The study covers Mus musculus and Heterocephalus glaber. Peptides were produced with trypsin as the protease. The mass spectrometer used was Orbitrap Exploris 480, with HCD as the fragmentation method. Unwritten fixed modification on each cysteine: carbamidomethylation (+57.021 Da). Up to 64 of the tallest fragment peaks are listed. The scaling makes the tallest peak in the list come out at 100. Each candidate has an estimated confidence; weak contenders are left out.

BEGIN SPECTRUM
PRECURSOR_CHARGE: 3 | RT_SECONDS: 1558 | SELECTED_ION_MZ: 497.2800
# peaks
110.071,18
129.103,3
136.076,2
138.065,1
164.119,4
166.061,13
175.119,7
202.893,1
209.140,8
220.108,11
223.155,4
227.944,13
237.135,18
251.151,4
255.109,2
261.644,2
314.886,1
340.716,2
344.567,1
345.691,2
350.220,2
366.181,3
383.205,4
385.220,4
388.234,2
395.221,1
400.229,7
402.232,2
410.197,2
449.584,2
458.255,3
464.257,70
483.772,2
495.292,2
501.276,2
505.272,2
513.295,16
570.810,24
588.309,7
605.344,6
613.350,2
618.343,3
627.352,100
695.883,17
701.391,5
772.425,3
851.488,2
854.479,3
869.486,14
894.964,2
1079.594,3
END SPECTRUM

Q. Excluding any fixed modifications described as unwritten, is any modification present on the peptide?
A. The answer is no.

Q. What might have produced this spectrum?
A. VHLDRPALSTPQR (very high, 99%)

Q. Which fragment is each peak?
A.
mz,ion
175.119,y1 +R
400.229,y3 +PQ
501.276,y4 +T
588.309,y5 +S
701.391,y6 +L
772.425,y7 +A
869.486,y8 +P
513.295,y9^2 +R
570.810,y10^2 +D
627.352,y11^2 +L
695.883,y12^2 +H
464.257,y12^3
237.135,b2 +VH
350.220,b3 +L
395.221,b7^2
383.205,y3-NH3
618.343,y11-H2O^2
209.140,a2
223.155,internal HL-CO
251.151,internal HL
385.220,internal LDR
110.071,imm(H)